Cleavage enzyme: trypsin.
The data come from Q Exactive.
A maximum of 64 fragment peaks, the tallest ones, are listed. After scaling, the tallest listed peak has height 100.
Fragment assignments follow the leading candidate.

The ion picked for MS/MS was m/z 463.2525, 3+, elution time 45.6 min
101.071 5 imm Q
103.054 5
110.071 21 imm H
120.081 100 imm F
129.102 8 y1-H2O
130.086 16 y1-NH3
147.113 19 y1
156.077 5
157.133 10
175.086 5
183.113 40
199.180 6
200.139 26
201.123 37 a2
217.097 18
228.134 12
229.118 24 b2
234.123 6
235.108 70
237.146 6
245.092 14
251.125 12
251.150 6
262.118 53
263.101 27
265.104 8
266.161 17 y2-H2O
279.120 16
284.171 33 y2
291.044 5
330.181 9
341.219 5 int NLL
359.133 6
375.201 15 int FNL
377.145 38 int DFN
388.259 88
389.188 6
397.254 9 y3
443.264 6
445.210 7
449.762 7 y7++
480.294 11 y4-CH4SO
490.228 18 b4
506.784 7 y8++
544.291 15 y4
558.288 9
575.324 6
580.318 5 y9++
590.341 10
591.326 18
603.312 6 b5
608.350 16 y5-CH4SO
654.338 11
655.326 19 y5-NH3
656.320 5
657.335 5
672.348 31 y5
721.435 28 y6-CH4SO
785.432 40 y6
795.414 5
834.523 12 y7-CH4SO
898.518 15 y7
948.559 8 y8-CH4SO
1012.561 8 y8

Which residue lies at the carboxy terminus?
Lysine [K].

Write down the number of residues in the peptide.
Residue count: 11.

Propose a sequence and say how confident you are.
LDFNLLQM(+15.99)LHK (99%)

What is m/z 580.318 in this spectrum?
What appears at m/z 580.318 is y9++, namely the last 9 residues (FNLLQMLHK), charge 2+.

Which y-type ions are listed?
y1, y2, y3, y4, y5, y6, y7, y8 and y9.

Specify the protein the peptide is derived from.
5-epi-aristolochene synthase (EAS3, Q40577, Nicotiana tabacum), residues 231 to 241 (shared; other genes: 16).